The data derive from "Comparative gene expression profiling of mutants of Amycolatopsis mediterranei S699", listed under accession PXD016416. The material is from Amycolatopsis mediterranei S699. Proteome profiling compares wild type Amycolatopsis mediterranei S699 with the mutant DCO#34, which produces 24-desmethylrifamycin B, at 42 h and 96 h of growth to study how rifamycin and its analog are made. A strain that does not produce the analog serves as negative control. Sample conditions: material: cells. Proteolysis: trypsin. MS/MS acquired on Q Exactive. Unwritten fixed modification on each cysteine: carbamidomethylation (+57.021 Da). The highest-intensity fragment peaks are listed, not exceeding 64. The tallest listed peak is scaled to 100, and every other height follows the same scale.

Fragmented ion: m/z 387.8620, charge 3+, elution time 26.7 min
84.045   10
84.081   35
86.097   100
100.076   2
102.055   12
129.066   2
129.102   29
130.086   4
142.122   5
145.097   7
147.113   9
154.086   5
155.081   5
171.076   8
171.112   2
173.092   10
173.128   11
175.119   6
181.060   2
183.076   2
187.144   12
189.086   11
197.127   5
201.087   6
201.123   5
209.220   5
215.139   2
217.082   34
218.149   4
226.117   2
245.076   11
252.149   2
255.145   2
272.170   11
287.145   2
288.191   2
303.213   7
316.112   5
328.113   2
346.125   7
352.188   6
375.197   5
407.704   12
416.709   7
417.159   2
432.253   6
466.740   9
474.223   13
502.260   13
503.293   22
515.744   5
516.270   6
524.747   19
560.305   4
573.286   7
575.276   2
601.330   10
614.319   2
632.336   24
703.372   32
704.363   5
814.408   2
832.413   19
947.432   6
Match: ITDEAEAERK, high
Modifications: none; Formula: C47H80N14O20; Calculated mass: 1160.5673 Da; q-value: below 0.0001; Protein match: Chromosome segregation-related protein (RAM_07990, A0A9R0NT11); Precursor neutral mass: 1160.564 Da
Ions assigned: 147.11 [y1], 303.21 [y2], 432.25 [y3], 503.29 [y4], 252.15 [y4(2+)], 632.34 [y5], 703.37 [y6], 352.19 [y6(2+)], 832.41 [y7], 416.71 [y7(2+)], 947.43 [y8], 474.22 [y8(2+)], 524.75 [y9(2+)], 215.14 [b2], 129.10 [y1-18], 130.09 [y1-17], 614.32 [y5-18], 814.41 [y7-18], 407.70 [y7-18(2+)], 515.74 [y9-18(2+)], 197.13 [b2-18], 187.14 [a2], 173.09 [int. EA-28], 183.08 [int. EA-18], 189.09 [int. TD-28], 201.09 [int. EA], 217.08 [int. TD], 245.08 [int. DE], 316.11 [int. DEA], 328.11 [int. TDE-18], 346.13 [int. TDE], 417.16 [int. TDEA], 84.05 [imm(E-18)], 84.08 [imm(K-17)], 86.10 [imm(L/I)], 102.06 [imm(E)]